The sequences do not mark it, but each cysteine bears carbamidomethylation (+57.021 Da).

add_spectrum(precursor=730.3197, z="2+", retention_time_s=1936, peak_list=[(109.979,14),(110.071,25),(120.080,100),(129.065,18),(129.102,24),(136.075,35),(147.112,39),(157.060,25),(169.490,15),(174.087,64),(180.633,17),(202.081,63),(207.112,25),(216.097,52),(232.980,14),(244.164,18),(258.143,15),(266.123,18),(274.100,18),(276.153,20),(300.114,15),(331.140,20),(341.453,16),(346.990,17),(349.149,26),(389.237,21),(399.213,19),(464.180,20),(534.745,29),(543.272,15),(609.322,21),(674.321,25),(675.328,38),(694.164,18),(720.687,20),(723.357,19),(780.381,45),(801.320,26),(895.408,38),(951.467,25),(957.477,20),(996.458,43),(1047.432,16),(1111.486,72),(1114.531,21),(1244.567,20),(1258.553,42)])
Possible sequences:
  NSFDTDGNGYIEK: very high, 99%
Cleavages seen: 10 of 12
Observed mass: 1458.625 Da
Assigned peaks: y1 147.112; y2 276.153; y3 389.237; y5 609.322; y6 723.357; y7 780.381; y8 895.408; y9 996.458; y10 1111.486; y11 1258.553; b2 202.081; b3 349.149; b4 464.180; y1-H2O 129.102; y2-H2O 258.143; b3-H2O 331.140; a2 174.087; int TDG 274.100; imm F 120.080; imm Y 136.075

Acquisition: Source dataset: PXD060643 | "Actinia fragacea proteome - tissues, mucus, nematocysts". Sample source (organism): Actinia fragacea. The sample: extract: SDT buffer protein extract, trypsin digest. Protease for the digest: trypsin. Acquired on Q Exactive HF.